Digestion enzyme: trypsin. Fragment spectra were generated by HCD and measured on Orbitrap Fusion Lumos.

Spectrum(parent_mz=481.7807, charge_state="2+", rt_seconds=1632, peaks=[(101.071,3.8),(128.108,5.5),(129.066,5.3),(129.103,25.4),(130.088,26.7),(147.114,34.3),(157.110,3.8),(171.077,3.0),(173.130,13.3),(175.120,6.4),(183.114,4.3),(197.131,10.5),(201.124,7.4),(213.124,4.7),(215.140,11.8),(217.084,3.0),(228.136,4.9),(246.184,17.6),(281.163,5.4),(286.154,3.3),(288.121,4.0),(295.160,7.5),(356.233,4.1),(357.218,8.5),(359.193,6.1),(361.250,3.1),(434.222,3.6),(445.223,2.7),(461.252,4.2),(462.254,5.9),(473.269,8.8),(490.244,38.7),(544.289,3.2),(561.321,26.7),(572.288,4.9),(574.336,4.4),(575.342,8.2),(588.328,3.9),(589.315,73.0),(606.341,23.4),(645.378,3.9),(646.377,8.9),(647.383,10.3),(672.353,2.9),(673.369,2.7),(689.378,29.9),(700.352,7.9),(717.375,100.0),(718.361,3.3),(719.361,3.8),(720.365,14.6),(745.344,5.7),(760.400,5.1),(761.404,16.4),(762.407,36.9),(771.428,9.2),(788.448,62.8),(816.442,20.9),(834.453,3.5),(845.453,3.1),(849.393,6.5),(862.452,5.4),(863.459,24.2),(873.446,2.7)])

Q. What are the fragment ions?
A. 147.114 -> y_1; 246.184 -> y_2; 286.154 -> b_2; 490.244 -> b_4; 589.315 -> b_5; 295.160 -> b_5^2+; 717.375 -> b_6; 359.193 -> b_6^2+; 816.442 -> b_7; 129.103 -> y_1-H2O; 130.088 -> y_1-NH3; 356.233 -> y_3-H2O; 357.218 -> y_3-NH3; 572.288 -> b_5-NH3; 700.352 -> b_6-NH3; 462.254 -> a_4; 561.321 -> a_5; 689.378 -> a_6; 788.448 -> a_7; 473.269 -> precursor-NH3^2+; 228.136 -> VQ internal; 101.071 -> imm. Q

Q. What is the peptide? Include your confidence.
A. REFGVQVK
Estimated probability: 98%
Apparently also in the isolation window: VTDALNATR/2 at m/z 480.76, with 175.120 -> y_1; 201.124 -> b_2; 461.252 -> y_4; 574.336 -> y_5; 645.378 -> y_6; 760.400 -> y_7